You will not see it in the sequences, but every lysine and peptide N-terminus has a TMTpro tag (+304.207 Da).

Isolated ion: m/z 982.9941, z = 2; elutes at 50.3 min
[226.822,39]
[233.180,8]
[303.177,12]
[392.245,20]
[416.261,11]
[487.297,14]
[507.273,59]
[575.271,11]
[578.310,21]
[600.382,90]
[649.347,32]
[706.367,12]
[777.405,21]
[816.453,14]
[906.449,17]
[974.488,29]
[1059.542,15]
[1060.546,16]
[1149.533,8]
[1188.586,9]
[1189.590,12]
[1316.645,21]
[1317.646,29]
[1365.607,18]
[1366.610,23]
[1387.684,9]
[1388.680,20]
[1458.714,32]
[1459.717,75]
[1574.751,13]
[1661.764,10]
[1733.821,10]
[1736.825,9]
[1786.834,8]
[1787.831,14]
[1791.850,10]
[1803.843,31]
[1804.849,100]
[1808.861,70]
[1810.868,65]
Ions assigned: 303.177 y3, 392.245 b1, 416.261 y4, 487.297 y5, 507.273 b2, 578.310 b3, 600.382 y6, 649.347 b4, 706.367 b5, 777.405 b6, 816.453 y8, 906.449 b7, 974.488 precursor-17^2, 1059.542 y10, 1060.546 y10 isotope, 1149.533 b9, 1188.586 y11, 1189.590 y11 isotope, 1316.645 y13, 1317.646 y13 isotope, 1365.607 b11, 1366.610 b11 isotope, 1387.684 y14, 1458.714 y15
Call: SDAAGAENETDIAIAGR - 99%
Modifications: only the fixed ones; Theoretical neutral mass: 1963.9772 Da; Organism: Bdellovibrio bacteriovorus; Precursor neutral mass: 1963.974 Da; Order taken from the database: N8-E9, T10-D11, A15-R17

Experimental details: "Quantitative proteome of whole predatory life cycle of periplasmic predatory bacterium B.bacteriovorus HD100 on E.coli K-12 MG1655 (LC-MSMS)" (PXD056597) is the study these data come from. Species sampled: Bdellovibrio bacteriovorus HD100. Experimental condition: strain: HD100 and K-12 MG1655; material: cell pellet; genotype: wild type; medium: Ca/HEPES buffer. The protein sample was treated with trypsin for digestion. The mass spectrometer was Orbitrap Fusion Lumos.